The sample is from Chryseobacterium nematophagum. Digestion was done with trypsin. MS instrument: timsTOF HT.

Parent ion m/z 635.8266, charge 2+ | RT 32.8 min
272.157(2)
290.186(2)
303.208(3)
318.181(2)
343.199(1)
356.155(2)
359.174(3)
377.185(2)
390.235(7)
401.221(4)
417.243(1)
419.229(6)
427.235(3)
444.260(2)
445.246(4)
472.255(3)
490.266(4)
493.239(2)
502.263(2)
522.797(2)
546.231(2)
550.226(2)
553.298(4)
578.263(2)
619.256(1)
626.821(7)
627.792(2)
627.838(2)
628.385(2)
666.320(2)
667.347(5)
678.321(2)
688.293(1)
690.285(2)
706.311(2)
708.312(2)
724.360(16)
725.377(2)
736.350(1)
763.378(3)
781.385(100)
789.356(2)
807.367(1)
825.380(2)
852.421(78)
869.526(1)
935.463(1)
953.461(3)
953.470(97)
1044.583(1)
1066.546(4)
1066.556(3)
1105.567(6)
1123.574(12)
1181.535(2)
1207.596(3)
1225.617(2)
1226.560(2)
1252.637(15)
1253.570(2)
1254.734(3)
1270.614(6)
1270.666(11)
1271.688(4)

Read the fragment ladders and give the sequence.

With a charge of 2+, the precursor at m/z 635.8266 amounts to 1269.639 Da as a neutral molecule.

y series, C-terminal residue first, counted from water plus a proton (19.018):
y ion 390.235: +371.217 = a stretch of undetermined residues
y ion 553.298: +163.063 = Y
y ion 667.347: +114.049 = N
y ion 724.360: +57.013 = G
y ion 781.385: +57.025 = G
y ion 852.421: +71.036 = A
y ion 953.470: +101.049 = T
y ion 1066.556: +113.086 = L/I
y ion 1123.574: +57.018 = G
From the final y ion to the whole peptide (MH+): 147.07 = F

The b-ion series, read from the N-terminus, with a start of 1.007 (one proton):
b ion 318.181: +317.174 = a stretch of undetermined residues
b ion 419.229: +101.048 = T
b ion 490.266: +71.037 = A

Result: FGLTAGGNY(371.217 Da), incomplete where a mass is shown. Read L as L or I.

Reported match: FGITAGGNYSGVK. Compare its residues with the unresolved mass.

371.217: SGVK, 371.217 by calculation
Whole peptide: calculated 1269.635 Da, measured 1269.639.

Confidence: 99%
Assignments: 781.385 [y8], 953.470 [y10], 852.421 [y9], 724.360 [y7], 1123.574 [y12], 626.821 [precursor-H2O++], 390.235 [y4], 419.229 [b4], 1105.567 [y12-H2O], 667.347 [y6], 401.221 [b4-H2O], 490.266 [b5], 553.298 [y5], 472.255 [b5-H2O], 1066.556 [y11], 763.378 [y8-H2O], 318.181 [b3], 290.186 [a3], 935.463 [y10-H2O], 343.199 [internal GITA]